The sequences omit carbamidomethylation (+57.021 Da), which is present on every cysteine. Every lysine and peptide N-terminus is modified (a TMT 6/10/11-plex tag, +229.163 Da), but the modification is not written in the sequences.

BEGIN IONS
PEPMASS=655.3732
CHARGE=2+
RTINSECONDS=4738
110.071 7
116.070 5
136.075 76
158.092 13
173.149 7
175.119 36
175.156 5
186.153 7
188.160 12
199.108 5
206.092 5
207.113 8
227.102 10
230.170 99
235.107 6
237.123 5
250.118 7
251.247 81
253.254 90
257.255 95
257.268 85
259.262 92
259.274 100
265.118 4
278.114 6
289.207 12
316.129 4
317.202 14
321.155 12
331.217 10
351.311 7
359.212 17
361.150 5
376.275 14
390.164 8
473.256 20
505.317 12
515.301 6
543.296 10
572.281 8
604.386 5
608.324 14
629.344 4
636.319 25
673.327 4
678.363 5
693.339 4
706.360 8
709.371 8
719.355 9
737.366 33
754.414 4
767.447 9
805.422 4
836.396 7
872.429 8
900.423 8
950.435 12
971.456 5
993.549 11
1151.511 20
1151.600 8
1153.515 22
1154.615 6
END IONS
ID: SPEYVEK [strong, 90%]
PTMs: only the fixed ones; Calculated monoisotopic mass: 1308.7331 Da; Mass error: -1.0 ppm; Explained intensity: 22%; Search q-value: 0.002
Marked peaks:
136.08 imm(Y)
230.17 cleaved tag
289.21 a1
317.20 b1
376.28 y1
505.32 y2
515.30 a3
543.30 b3
604.39 y3
678.36 a4
706.36 b4
767.45 y4
805.42 b5
993.55 y6
Looks chimeric with: ENYTYAYR, charge 2, m/z 654.82; its peaks: y1 175.12, b2 473.26, y4 572.28, b3 636.32, y5 673.33, b4 737.37, y6 836.40, b5 900.42, y7 950.44

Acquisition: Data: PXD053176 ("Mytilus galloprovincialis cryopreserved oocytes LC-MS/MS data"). Sample organism: Mytilus galloprovincialis. Recorded for this sample: material: oocytes; multiplexed conditions: seawater control, DMSO 1.5 M, ethylene glycol 1.5 M, each cryoprotectant with flash freezing or monitored slow freezing; fraction: 3. Enzymatic digestion was performed using trypsin. Which instrument? LTQ Orbitrap Elite.